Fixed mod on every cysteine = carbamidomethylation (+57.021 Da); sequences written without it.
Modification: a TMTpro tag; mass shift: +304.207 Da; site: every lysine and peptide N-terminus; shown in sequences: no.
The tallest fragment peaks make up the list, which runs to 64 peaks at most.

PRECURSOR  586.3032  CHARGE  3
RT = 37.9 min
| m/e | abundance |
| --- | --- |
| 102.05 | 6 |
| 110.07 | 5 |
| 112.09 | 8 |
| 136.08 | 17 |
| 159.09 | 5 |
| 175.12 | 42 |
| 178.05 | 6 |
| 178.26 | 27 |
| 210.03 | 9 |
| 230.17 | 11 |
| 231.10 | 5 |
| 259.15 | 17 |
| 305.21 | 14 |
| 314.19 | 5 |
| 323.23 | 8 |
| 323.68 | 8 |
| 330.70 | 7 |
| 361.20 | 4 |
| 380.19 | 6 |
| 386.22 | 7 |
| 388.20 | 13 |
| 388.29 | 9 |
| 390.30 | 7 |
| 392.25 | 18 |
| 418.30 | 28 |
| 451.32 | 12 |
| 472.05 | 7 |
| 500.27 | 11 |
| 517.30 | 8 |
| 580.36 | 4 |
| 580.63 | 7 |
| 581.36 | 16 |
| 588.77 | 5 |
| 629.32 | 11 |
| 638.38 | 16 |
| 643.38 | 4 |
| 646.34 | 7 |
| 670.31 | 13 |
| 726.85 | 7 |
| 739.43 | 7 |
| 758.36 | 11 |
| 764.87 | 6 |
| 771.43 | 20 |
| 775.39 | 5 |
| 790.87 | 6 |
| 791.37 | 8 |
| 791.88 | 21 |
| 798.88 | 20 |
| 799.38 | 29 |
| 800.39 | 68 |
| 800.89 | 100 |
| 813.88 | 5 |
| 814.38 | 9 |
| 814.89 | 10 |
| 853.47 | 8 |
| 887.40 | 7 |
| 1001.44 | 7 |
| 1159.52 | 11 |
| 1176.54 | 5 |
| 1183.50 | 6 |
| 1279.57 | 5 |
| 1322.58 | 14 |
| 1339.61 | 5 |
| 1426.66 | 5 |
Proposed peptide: LYGTNEEEWRR, 99%
Calculated mass: 1755.8865 Da; Intensity explained: 42%; Cleavages seen: 9 of 10; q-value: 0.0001; Protein: Procathepsin L (Ctsl, P06797); Location: 39-49
Peaks accounted for: {"y1": 175.12, "b1": 418.30, "immonium Y": 136.08, "y3++": 259.15, "b2": 581.36, "b3": 638.38, "intact tag": 305.21, "y10-NH3": 1322.58, "y5++": 388.20, "y10++": 670.31, "y5-NH3": 758.36, "y9-NH3": 1159.52, "y3-NH3": 500.27, "y4-NH3": 629.32, "y4++": 323.68, "b5": 853.47, "y3": 517.30, "immonium R-NH3": 112.09, "a1": 390.30, "y7-NH3": 1001.44, "y4": 646.34, "precursor-NH3+++": 580.63, "y6-NH3": 887.40, "b4": 739.43, "immonium E": 102.05, "y10": 1339.61, "y9": 1176.54, "y9++": 588.77, "y2-NH3": 314.19, "immonium W": 159.09, "y5": 775.39}

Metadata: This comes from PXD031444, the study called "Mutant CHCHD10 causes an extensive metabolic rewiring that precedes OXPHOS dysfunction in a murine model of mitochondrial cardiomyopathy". The sample comes from Mus musculus. Sample conditions: material: heart. The sample was digested using trypsin. Fragment spectra were generated by HCD and measured on Orbitrap Fusion Lumos.